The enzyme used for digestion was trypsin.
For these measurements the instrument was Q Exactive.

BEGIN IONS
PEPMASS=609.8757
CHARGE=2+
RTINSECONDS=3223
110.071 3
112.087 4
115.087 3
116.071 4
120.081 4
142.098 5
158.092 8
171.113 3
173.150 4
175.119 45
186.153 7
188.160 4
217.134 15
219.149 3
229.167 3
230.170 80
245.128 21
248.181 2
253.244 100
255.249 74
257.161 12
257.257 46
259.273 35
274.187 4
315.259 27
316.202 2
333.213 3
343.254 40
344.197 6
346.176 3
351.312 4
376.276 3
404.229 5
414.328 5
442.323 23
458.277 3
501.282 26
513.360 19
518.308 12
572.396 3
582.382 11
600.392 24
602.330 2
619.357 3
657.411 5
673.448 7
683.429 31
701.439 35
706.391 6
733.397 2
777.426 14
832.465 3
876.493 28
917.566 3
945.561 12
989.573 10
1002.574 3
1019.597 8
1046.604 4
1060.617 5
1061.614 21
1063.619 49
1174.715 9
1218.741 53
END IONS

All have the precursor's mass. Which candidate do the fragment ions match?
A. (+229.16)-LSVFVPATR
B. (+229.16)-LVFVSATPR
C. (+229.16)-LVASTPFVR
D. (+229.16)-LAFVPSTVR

The answer is C.

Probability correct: 99%
Matched peaks: imm(R-NH3) = 112.087, imm(F) = 120.081, y1-NH3 = 158.092, y1 = 175.119, whole tag = 230.170, y2-NH3 = 257.161, y2 = 274.187, a1 = 315.259, b1 = 343.254, int. PFV = 344.197, int. TPF = 346.176, y3-NH3 = 404.229, a2 = 414.328, b2 = 442.323, y4-NH3 = 501.282, b3 = 513.360, y4 = 518.308, a4 = 572.396, b4-H2O = 582.382, b4 = 600.392, y5-NH3 = 602.330, y5 = 619.357, a5 = 673.448, b5-H2O = 683.429, b5 = 701.439, y6 = 706.391, y7 = 777.426, y8 = 876.493, a7 = 917.566, b7 = 945.561, precursor = 1218.741